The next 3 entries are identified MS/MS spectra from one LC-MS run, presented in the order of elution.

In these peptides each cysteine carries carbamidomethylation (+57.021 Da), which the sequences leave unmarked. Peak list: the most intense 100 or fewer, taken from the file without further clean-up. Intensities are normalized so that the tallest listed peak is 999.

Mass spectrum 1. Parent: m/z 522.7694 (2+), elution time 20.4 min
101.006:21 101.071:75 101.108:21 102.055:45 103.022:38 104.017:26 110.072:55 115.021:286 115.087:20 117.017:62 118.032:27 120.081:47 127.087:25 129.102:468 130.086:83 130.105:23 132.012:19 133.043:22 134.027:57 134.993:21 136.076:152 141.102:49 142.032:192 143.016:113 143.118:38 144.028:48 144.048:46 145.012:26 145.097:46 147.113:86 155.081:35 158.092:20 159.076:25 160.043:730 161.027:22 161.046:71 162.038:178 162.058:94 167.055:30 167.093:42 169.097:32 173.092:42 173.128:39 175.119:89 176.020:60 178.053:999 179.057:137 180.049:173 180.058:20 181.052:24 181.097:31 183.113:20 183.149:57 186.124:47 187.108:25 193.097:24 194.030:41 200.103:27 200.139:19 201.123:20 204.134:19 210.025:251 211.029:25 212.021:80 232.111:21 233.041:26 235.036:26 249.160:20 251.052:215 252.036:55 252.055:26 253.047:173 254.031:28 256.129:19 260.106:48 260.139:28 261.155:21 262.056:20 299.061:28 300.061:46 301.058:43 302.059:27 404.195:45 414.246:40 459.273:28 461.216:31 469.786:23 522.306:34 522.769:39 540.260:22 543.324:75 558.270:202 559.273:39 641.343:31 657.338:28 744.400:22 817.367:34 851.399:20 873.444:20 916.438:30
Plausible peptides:
  KVCVPGPCK (90%)
Bonds covered: 7 of 8
Neutral mass: 1043.524 Da
Order not shown by the fragments: P7-C8
Annotated peaks: a1 = 101.108; y1-H2O = 129.102; y1-NH3 = 130.086; y1-H2O+i = 130.105; imm. C(cam) = 133.043; y1 = 147.113; y3 = 404.195; y4 = 461.216; precursor^2 = 522.769; y5 = 558.270; y5+i = 559.273; b6 = 641.343; y6 = 657.338; y7 = 817.367; y8 = 916.438

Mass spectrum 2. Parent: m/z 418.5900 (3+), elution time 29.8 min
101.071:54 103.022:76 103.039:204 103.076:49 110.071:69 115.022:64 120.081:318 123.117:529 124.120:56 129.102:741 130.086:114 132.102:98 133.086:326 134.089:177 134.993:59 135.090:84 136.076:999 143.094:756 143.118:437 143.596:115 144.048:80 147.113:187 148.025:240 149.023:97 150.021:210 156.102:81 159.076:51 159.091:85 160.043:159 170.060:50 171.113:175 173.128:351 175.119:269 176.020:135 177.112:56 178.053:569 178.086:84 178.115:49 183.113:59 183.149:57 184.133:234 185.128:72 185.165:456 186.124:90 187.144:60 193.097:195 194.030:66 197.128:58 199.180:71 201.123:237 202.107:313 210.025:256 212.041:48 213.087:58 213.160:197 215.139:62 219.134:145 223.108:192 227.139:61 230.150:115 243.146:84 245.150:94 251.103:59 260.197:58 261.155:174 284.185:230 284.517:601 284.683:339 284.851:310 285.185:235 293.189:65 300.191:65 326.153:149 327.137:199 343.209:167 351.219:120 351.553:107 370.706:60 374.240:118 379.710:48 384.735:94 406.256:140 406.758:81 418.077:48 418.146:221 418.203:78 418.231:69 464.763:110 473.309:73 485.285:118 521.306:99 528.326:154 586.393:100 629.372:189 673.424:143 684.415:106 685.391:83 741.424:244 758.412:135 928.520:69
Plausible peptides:
  VLLGLETGKPAR (90%)
Bonds covered: 7 of 11
Neutral mass: 1252.748 Da
Order not shown by the fragments: V1-L2, G4-L5, G8-K9, P10-A11
Annotated peaks: y1 = 175.119; a2 = 185.165; b2 = 213.160; y3 = 343.209; y7-H2O^2 = 370.706; y7^2 = 379.710; y9^2 = 464.763; y10^2 = 521.306; y5 = 528.326; y6 = 629.372; y7 = 758.412; y9 = 928.520

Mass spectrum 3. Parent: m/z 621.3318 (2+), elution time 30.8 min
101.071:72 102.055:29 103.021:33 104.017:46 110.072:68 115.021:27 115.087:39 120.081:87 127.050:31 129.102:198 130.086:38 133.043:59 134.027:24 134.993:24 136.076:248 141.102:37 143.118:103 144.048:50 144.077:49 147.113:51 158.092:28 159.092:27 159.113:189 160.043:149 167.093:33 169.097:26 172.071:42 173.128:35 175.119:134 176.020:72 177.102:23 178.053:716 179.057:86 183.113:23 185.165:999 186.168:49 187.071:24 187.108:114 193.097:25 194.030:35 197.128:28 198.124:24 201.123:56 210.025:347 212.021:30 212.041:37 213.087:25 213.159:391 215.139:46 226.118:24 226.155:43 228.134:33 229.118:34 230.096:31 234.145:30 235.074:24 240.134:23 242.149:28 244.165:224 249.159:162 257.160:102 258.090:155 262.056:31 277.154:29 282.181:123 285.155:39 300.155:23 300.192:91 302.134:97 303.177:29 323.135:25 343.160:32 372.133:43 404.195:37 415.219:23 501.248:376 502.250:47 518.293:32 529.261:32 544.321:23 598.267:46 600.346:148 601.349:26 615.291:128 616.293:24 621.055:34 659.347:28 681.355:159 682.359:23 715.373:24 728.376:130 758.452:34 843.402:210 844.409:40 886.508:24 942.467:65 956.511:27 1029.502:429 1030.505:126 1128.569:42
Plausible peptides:
  IVSVDINPCPK (99%)
Bonds covered: 10 of 10
Neutral mass: 1240.649 Da
Order not shown by the fragments: none
Annotated peaks: y1-H2O = 129.102; y1-NH3 = 130.086; imm. C(cam) = 133.043; y1 = 147.113; a2 = 185.165; a2+i = 186.168; b2 = 213.159; y2-H2O = 226.155; y2 = 244.165; b3-H2O = 282.181; b3 = 300.192; SVD internal = 302.134; DIN internal = 343.160; NPC internal = 372.133; y3 = 404.195; SVDI internal = 415.219; y4 = 501.248; y4+i = 502.250; y5-NH3 = 598.267; y5 = 615.291; y5+i = 616.293; y6 = 728.376; y7 = 843.402; y7+i = 844.409; y8 = 942.467; y9 = 1029.502; y9+i = 1030.505; y10 = 1128.569

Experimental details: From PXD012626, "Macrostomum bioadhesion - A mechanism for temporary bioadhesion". Source species: Macrostomum lignano. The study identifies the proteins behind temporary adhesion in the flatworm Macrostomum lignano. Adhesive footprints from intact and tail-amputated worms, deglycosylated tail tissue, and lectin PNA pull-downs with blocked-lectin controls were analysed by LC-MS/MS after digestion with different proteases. Recorded for this sample: strain: DV1; material: adhesive footprints. Proteolysis was carried out with trypsin. Recorded with HCD fragmentation (instrument: Q Exactive).